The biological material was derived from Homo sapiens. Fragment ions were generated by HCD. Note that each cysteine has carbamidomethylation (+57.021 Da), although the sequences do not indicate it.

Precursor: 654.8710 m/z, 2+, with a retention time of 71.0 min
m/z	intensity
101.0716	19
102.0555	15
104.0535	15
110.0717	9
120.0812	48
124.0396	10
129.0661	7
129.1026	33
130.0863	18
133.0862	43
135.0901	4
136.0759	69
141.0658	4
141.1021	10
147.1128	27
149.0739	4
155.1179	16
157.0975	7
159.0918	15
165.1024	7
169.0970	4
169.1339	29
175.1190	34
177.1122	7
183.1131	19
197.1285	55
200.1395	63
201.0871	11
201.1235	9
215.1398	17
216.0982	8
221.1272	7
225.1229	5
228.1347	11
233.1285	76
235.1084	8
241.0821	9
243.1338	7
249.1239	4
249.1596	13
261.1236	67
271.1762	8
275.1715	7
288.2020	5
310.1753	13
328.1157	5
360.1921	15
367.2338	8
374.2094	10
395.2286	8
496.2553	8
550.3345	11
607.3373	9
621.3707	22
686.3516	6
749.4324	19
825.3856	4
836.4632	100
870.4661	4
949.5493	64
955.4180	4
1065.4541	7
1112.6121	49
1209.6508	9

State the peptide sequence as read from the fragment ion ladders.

Converting the precursor at m/z 654.8710 (2+) to neutral mass gives 1307.727 Da.

y series, reading in from the C-terminus, initial value water plus a proton (19.018):
y1 175.1190: +156.1012 = R
y2 288.2020: +113.0830 = L/I
y4 550.3345: +262.1325 = a gap that may be V + Y (this step gives no order)
y5 621.3707: +71.0362 = A
y6 749.4324: +128.0617 = Q
y7 836.4632: +87.0308 = S
y8 949.5493: +113.0861 = L/I
y9 1112.6121: +163.0628 = Y
y10 1209.6508: +97.0387 = P
Last y ion to whole peptide (MH+): 99.08 = V

b series read N-terminus first; origin at a proton (1.007):
b2 197.1285: +196.1212 = a gap that may be P + V (this step gives no order)
b3 360.1921: +163.0636 = Y

So far the sequence reads VPYLSQA<262.1325>LR, with masses in place of the unread parts. Mass does not tell L from I, so L stands for either.

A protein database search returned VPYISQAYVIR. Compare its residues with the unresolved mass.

YV accounts for the 262.1325 gap (calc. 262.132).
Peptide mass: 1307.724 Da (calculated).

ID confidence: 0.99
Annotated peaks: 101.07 [imm Q], 136.08 [imm Y], 169.13 [a2], 175.12 [y1], 197.13 [b2], 271.18 [y2-NH3], 288.20 [y2], 360.19 [b3], 374.21 [int(PYI)], 550.33 [y4], 621.37 [y5], 749.43 [y6], 836.46 [y7], 949.55 [y8], 1112.61 [y9], 1209.65 [y10]